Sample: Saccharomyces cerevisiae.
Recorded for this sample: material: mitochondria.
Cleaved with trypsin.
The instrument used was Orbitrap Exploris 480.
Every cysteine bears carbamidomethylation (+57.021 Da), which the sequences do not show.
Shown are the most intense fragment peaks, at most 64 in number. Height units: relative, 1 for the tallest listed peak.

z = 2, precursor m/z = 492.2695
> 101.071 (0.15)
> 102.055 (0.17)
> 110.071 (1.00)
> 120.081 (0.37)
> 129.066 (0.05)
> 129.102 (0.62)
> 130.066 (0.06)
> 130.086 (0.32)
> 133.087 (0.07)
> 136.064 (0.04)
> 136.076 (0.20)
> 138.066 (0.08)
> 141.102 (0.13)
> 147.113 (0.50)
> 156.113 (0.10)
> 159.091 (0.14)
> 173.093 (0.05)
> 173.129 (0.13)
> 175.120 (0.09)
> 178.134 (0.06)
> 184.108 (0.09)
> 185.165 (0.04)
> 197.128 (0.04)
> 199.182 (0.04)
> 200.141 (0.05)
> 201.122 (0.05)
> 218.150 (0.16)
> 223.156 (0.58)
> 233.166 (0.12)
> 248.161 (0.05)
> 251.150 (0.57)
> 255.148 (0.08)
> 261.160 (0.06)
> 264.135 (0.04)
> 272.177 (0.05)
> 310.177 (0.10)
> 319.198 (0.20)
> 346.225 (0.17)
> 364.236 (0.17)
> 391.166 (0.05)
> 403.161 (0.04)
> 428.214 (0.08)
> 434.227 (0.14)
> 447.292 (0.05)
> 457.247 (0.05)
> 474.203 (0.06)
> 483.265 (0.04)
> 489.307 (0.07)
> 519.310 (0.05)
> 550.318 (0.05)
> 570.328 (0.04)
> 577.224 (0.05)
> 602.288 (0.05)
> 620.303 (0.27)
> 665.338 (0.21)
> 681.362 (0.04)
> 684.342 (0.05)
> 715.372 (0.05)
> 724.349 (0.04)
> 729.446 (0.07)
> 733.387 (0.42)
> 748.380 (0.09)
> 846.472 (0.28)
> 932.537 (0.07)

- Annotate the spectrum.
  147.113 -> y1 +K, 218.150 -> y2 +A, 319.198 -> y3 +T, 434.227 -> y4 +D, 620.303 -> y5 +W, 733.387 -> y6 +I, 846.472 -> y7 +L, 251.150 -> b2 +HL, 364.236 -> b3 +I, 550.318 -> b4 +W, 665.338 -> b5 +D, 129.102 -> y1-H2O, 130.086 -> y1-NH3, 200.141 -> y2-H2O, 201.122 -> y2-NH3, 602.288 -> y5-H2O, 715.372 -> y6-H2O, 346.225 -> b3-H2O, 748.380 -> b6-H2O, 223.156 -> a2, 483.265 -> parent-H2O^2+, 173.093 -> internal-TA, 403.161 -> internal-WDT, 110.071 -> immonium H, 159.091 -> immonium W

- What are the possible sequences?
  HLIWDTAK - almost certain

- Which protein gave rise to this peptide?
  Succinate dehydrogenase [ubiquinone] cytochrome b subunit, mitochondrial (SDH3, P33421), residues 163 to 170.

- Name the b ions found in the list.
  b2, b3, b4 and b5.